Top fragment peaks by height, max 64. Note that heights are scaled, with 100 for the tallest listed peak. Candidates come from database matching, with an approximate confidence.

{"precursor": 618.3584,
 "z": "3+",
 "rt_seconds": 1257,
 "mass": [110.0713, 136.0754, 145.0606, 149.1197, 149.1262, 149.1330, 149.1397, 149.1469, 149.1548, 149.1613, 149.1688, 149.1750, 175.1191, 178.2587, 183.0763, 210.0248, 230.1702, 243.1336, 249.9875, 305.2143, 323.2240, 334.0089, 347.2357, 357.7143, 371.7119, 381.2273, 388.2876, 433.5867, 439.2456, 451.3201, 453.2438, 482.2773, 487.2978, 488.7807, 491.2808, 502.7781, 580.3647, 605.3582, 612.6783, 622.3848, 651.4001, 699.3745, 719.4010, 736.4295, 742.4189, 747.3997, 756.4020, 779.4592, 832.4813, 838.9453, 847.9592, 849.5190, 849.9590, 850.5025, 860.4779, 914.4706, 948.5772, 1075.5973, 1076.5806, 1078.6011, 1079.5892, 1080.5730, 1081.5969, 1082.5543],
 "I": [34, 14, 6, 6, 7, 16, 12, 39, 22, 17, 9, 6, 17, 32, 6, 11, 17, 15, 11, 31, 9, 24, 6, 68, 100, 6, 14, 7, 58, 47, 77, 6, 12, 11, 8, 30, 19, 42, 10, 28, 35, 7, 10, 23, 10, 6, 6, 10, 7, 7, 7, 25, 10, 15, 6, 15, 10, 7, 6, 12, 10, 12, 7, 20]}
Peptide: [TMTpro]-KGDHYVLNGNK[TMTpro] [70%] / K[TMTpro]GDHYVLNGNK[TMTpro] [25%]
Source protein: Isovaleryl-CoA dehydrogenase, mitochondrial (Ivd, Q9JHI5); Location: 184-194; Observed mass: 1852.053 Da
Matched peaks, assuming the first: 110.0713 is imm. H, 136.0754 is imm. Y, 305.2143 is whole tag, 371.7119 is b4^2, 451.3201 is y1, 453.2438 is b5^2, 502.7781 is b6^2, 605.3582 is b3, 612.6783 is parent-NH3^3, 622.3848 is y3, 719.4010 is y4-NH3, 736.4295 is y4, 742.4189 is b4, 832.4813 is y5-NH3, 849.5190 is y5, 948.5772 is y6

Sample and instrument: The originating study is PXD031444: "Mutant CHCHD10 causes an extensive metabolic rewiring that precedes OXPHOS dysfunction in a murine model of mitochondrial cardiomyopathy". Taxonomy: Mus musculus. Sample details: material: heart. Digested with trypsin. The instrument was Orbitrap Fusion Lumos, and the fragmentation method was HCD.